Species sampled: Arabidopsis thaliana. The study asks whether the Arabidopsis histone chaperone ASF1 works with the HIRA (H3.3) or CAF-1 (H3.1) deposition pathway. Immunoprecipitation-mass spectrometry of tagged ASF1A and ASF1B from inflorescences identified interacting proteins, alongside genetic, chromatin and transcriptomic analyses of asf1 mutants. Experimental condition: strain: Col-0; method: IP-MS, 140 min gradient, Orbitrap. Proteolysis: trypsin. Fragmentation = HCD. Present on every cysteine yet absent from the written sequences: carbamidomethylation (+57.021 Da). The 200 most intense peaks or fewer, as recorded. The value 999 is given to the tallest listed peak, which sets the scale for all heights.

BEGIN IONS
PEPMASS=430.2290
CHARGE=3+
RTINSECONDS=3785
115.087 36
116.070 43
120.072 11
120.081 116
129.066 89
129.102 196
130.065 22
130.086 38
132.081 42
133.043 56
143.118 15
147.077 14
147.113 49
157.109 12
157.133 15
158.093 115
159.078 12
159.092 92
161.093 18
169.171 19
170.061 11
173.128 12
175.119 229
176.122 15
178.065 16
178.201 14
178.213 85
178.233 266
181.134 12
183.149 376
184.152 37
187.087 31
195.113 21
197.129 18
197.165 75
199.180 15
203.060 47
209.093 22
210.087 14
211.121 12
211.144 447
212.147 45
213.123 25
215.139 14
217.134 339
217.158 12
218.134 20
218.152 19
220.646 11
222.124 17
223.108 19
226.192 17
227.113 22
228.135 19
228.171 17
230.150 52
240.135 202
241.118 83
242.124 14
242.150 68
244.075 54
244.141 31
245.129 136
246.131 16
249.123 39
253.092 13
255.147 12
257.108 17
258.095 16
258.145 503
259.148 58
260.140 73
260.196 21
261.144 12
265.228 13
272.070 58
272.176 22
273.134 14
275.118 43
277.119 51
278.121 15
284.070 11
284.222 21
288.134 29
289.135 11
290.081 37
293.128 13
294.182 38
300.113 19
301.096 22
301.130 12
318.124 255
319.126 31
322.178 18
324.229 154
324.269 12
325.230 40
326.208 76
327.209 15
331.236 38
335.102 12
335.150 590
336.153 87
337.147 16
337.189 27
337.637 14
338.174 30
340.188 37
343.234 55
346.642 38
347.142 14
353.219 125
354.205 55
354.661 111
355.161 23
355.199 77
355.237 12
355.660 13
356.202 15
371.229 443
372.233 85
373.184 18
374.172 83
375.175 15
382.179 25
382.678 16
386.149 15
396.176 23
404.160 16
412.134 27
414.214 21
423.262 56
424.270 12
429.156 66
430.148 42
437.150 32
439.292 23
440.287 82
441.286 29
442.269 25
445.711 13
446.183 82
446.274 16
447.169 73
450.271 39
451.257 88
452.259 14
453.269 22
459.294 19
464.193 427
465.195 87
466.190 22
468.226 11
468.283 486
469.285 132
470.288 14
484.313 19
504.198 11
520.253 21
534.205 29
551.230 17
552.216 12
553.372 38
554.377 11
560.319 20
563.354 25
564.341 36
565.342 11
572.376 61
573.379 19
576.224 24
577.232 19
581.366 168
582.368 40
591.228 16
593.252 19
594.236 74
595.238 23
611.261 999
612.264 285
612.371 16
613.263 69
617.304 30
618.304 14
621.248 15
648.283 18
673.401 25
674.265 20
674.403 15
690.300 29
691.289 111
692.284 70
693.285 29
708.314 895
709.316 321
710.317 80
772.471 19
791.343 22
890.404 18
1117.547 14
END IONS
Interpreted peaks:
175.119	y1 +R
335.150	y2 +C
464.193	y3 +E
611.261	y4 +F
708.314	y5 +P
354.661	y5^2
258.145	b2 +KE
355.199	b3 +P
468.283	b4 +L
581.366	b5 +L
157.109	y1-H2O
158.093	y1-NH3
318.124	y2-NH3
446.183	y3-H2O
447.169	y3-NH3
593.252	y4-H2O
594.236	y4-NH3
690.300	y5-H2O
691.289	y5-NH3
240.135	b2-H2O
241.118	b2-NH3
337.189	b3-H2O
338.174	b3-NH3
450.271	b4-H2O
451.257	b4-NH3
563.354	b5-H2O
564.341	b5-NH3
230.150	a2
440.287	a4
553.372	a5
183.149	int. PL-CO
211.144	int. PL
217.134	int. PF-CO
245.129	int. PF
249.123	int. FE-CO
272.070	int. EC-H2O
277.119	int. FE
290.081	int. EC
322.178	int. EPL-H2O
324.229	int. PLL
340.188	int. EPL
374.172	int. PFE
437.150	int. FEC
453.269	int. EPLL
534.205	int. PFEC
120.081	F immonium
133.043	C(cam) immonium
176.122	y1 isotope
184.152	int. PL-CO isotope
212.147	int. PL isotope
242.124	b2-NH3 isotope
246.131	int. PF isotope
259.148	b2 isotope
278.121	int. FE isotope
319.126	y2-NH3 isotope
325.230	int. PLL isotope
336.153	y2 isotope
355.161	y5^2 isotope
355.660	y5^2 2nd isotope
356.202	b3 isotope
375.175	int. PFE isotope
441.286	a4 isotope
452.259	b4-NH3 isotope
465.195	y3 isotope
469.285	b4 isotope
470.288	b4 2nd isotope
554.377	a5 isotope
565.342	b5-NH3 isotope
582.368	b5 isotope
595.238	y4-NH3 isotope
612.264	y4 isotope
613.263	y4 2nd isotope
709.316	y5 isotope
710.317	y5 2nd isotope
Hits:
1. KEPLLPFECR (0.99)
Molecular formula: C58H93N15O16S
Matched intensity: 69%
Bonds covered: 8 of 9
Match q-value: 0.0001
Residues the ladder does not order: K1-E2